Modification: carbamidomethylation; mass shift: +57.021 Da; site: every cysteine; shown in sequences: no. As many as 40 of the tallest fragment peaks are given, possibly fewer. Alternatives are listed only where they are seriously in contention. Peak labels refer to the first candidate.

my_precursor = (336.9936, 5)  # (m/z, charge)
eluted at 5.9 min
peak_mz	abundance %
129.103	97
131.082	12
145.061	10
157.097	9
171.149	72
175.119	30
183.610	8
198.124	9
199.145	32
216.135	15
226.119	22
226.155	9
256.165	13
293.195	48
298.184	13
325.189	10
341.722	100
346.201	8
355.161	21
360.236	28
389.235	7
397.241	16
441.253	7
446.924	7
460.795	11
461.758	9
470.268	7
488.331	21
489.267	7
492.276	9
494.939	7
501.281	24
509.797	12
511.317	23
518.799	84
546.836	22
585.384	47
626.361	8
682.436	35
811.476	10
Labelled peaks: 175.12 -> y1 +R; 360.24 -> y3 +GK; 488.33 -> y4 +K; 585.38 -> y5 +P; 293.20 -> y5++; 682.44 -> y6 +P; 341.72 -> y6++; 811.48 -> y7 +E; 470.27 -> y8++ +Q; 518.80 -> y9++ +P; 346.20 -> y9+++; 626.36 -> y11++ +SK; 446.92 -> y12+++ +S; 494.94 -> y14+++ +GS; 199.15 -> b2 +VV; 256.17 -> b3 +G; 397.24 -> y7-H2O++; 461.76 -> y8-NH3++; 509.80 -> y9-H2O++; 325.19 -> b4-H2O; 171.15 -> a2; 129.10 -> int. VG-CO; 145.06 -> int. GS; 157.10 -> int. VG; 198.12 -> int. PQ-CO; 216.14 -> int. SK; 226.12 -> int. PQ; 226.16 -> int. KP; 355.16 -> int. PQE
Assignment: VVGSSSKPQEPPKGKR - 99%
Modifications: none
Elemental formula: C72H125N23O23
Calculated monoisotopic mass: 1679.9319 Da
Error: -0.1 ppm
Backbone bonds with an ion: 12 of 15
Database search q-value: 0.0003
Protein match: DNA repair protein XRCC1 (Xrcc1, Q60596)
Residues: 233-248
Species: Mus musculus
Precursor neutral mass: 1679.932 Da

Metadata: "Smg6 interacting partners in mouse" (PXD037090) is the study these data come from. Origin (species): Mus musculus. Recorded for this sample: material: testis lysate; treatment: immunoprecipitation with anti-SMG7. The proteins had been digested by trypsin. The mass spectrometer used was LTQ Orbitrap Elite, with HCD as the fragmentation method.